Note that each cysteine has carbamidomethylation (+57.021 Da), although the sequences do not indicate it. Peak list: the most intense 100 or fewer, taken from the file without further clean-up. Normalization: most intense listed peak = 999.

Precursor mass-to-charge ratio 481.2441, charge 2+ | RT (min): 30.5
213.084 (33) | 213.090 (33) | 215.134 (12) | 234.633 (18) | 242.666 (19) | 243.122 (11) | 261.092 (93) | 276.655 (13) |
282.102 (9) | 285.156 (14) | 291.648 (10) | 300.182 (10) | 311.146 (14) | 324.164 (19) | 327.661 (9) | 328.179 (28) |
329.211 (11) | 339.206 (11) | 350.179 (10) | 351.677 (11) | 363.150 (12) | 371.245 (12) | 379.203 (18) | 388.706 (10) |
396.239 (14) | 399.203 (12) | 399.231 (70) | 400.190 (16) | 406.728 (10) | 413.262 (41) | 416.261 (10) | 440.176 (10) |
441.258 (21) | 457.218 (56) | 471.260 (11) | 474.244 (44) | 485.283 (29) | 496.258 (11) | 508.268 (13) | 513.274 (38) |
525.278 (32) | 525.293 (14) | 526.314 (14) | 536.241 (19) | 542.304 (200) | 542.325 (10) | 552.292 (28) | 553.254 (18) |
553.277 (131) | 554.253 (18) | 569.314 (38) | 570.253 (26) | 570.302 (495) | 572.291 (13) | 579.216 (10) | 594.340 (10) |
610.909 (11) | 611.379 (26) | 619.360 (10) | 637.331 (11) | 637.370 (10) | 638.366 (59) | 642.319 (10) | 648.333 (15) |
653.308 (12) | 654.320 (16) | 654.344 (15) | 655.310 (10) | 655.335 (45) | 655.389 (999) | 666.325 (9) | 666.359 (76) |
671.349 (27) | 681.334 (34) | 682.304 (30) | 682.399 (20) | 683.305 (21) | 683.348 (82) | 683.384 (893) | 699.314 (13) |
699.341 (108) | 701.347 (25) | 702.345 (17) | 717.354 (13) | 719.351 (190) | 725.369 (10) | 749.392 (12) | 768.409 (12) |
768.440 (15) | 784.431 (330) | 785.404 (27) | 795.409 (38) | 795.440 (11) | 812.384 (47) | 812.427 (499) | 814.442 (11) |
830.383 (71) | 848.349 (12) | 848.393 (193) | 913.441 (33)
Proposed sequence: LERNGLEM
Conf.: very high, 99%
Mods: none | Elemental formula: C39H68N12O14S | Precursor mass error: +3.9 ppm | Matched intensity: 73% | Cleavages seen: 7 of 7 | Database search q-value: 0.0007 | Specificity: one end was not made by the enzyme
Annotated peaks:
- y2-H2O, 261.092
- int. NGL, 285.156
- a3, 371.245
- b3, 399.231
- int. RNGL, 441.258
- int. ERNG, 457.218
- a4, 485.283
- b4, 513.274
- a5, 542.304
- b5-H2O, 552.292
- b5-NH3, 553.277
- b5, 570.302
- a6, 655.389
- b6-NH3, 666.359
- b6, 683.384
- y6, 719.351
- a7, 784.431
- b7, 812.427
- y7-H2O, 830.383
- y7, 848.393

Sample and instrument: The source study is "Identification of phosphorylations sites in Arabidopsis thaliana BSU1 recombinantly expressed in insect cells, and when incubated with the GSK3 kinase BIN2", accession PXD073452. The specimen is from Arabidopsis thaliana. The proteins underwent chymotrypsin digestion.